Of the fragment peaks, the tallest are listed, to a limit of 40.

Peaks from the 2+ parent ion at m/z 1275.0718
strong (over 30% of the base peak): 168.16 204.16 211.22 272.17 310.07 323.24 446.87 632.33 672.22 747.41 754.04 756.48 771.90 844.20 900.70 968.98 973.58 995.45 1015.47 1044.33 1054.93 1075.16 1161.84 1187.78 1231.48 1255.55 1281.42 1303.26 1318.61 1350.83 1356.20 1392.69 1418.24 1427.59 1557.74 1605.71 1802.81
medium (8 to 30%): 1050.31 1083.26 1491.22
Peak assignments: [(747.41, "y7"), (1318.61, "y13"), (272.17, "b2"), (672.22, "b6"), (1231.48, "b12")]
First choice: RDGVEDGDSQGDGSSQPDTISIASR
Estimated probability: 90%
Modifications: none
Chemical formula: C99H161N33O46
Calculated monoisotopic mass: 2548.1273 Da
Intensity explained: 17%
Bonds covered: 4 of 24
Protein's organism: Mus musculus
Observed mass: 2548.129 Da

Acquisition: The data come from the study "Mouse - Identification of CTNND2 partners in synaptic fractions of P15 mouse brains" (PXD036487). Organism of origin: Mus musculus. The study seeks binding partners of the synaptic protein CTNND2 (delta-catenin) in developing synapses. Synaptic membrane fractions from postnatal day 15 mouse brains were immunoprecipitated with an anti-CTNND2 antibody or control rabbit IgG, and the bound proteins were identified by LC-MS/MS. Sample details: strain: Swiss; material: brain synaptic membrane fraction; time: postnatal day 15. For digestion, trypsin was used. Recorded with HCD fragmentation (instrument: Orbitrap Fusion). Fragment tolerance: 0.5 m/z.